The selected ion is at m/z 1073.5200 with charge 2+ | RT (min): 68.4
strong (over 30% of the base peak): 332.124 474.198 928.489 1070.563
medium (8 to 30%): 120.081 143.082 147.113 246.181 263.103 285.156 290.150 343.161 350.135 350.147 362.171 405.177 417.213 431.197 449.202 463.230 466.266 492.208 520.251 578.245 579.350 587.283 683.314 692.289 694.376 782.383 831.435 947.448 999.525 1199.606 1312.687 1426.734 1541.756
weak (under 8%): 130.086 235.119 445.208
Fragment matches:
120.08  immonium F
130.09  y1-17
143.08  b1
147.11  y1
235.12  internal-PH
246.18  y2
263.10  internal-FD
290.15  b2
332.12  internal-FDS-18
343.16  internal-IDN
350.14  internal-FDS
350.15  internal-PHD
405.18  b3
449.20  internal-DIGY
463.23  internal-PHDI
466.27  y4
474.20  b4-18
492.21  b4
520.25  internal-PHDIG
579.35  y5
587.28  b5-18
683.31  internal-PHDIGY
694.38  y6
831.44  y7
928.49  y8
947.45  b8
999.53  y9
1070.56  y10
1199.61  y11
1312.69  y12
1426.73  y13
1541.76  y14
Peptide: (carb)-VFDSIDNLEAAPHDIGYVK
Confidence: 90%
Formula: C96H144N24O32; Calculated monoisotopic mass: 2145.0378 Da; Mass error: -5.8 ppm; Intensity explained: 88%; Bond coverage: 17 of 18; From protein: N-acetyl-D-glucosamine kinase (NAGK, Q9UJ70); Measured neutral mass: 2145.025 Da; Order not fixed by the main ion series: G16-Y17

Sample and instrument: The sample was prepared from Homo sapiens. Sample details: clinical group: histologically normal; time: adult; material: monocytes; extract: basic reversed-phase peptide fractionation; method: basic reversed-phase fractionation, LTQ Orbitrap Elite; fraction: 10. These are HCD spectra.